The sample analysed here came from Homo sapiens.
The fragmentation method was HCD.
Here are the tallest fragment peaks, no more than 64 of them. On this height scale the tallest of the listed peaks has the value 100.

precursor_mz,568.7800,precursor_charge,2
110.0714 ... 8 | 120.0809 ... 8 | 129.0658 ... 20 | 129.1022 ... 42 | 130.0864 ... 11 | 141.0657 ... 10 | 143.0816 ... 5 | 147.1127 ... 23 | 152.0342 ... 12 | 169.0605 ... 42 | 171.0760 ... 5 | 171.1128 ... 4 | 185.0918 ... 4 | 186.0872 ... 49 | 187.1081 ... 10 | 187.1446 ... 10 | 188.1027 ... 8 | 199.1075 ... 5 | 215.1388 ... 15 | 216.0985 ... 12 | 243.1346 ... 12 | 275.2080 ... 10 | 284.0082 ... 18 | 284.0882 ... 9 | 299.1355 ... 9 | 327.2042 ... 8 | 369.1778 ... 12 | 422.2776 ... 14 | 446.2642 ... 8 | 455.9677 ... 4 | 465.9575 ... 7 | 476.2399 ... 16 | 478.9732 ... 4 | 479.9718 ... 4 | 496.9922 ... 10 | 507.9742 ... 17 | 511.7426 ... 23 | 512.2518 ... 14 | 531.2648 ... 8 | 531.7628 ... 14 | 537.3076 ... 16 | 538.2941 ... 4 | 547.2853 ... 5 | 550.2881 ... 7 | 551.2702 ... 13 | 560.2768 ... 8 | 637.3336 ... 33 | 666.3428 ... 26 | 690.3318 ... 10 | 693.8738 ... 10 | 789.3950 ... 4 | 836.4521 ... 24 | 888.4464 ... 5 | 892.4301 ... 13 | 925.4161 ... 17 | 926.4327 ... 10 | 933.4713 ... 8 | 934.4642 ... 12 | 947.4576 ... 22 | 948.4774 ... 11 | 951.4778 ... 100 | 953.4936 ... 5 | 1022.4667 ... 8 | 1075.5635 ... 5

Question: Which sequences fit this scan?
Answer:
1. GQN[+0.9840]GIEDFKK, very high, 99%

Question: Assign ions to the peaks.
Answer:
147.1127  y_1+
275.2080  y_2+
422.2776  y_3+
537.3076  y_4+
666.3428  y_5+
836.4521  y_7+
951.4778  y_8+
476.2399  y_8++
186.0872  b_2+
129.1022  y_1-H2O+
130.0864  y_1-NH3+
933.4713  y_8-H2O+
531.2648  y_9-H2O++
531.7628  y_9-NH3++
169.0605  b_2-NH3+
284.0882  b_3-NH3+
171.1128  internal GI
215.1388  internal IE-CO
243.1346  internal IE
120.0809  immonium F

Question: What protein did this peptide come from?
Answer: Serine/threonine-protein kinase MRCK alpha (CDC42BPA, Q5VT25), residues 330 to 339 (shared; other genes: 1).

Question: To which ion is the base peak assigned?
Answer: The ion y_8+ accounts for m/z 951.4778: the last 8 residues (NGIEDFKK), charge 1+.

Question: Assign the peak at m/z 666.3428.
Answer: The peak at m/z 666.3428 is the ion y_5+, which here means the last 5 residues (EDFKK), charge 1+.